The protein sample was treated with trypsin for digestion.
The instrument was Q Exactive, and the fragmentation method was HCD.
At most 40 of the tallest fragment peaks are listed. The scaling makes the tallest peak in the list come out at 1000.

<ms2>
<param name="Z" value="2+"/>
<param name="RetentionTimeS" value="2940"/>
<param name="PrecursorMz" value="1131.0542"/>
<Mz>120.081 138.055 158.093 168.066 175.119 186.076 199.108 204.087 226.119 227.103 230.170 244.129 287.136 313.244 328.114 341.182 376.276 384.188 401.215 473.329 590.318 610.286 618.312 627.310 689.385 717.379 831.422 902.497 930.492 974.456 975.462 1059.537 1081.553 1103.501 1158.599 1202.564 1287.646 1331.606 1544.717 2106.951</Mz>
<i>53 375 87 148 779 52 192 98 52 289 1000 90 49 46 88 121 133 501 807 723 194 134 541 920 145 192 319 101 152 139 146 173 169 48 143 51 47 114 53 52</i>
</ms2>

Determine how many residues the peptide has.
The peptide is 16 residues long.

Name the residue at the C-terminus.
The residue is arginine (R).

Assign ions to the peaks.
m/z 175.12: y1
m/z 401.22: y3
m/z 627.31: y5
m/z 974.46: y8
m/z 1103.50: y9
m/z 1202.56: y10
m/z 1331.61: y11
m/z 1544.72: y13
m/z 618.31: b2
m/z 717.38: b3
m/z 831.42: b4
m/z 930.49: b5
m/z 1059.54: b6
m/z 1158.60: b7
m/z 1287.65: b8
m/z 158.09: y1-NH3
m/z 287.14: y2-NH3
m/z 384.19: y3-NH3
m/z 610.29: y5-NH3
m/z 590.32: a2
m/z 689.39: a3
m/z 902.50: a5
m/z 199.11: EP-CO internal
m/z 227.10: EP internal
m/z 120.08: Imm-F
m/z 230.17: cleaved tag
m/z 975.46: y8 iso1

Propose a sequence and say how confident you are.
  [TMT6plex]-C[Carbamidomethyl]K[Succinyl]VNVEVEFAEPEPER (high)

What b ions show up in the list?
b2, b3, b4, b5, b6, b7 and b8.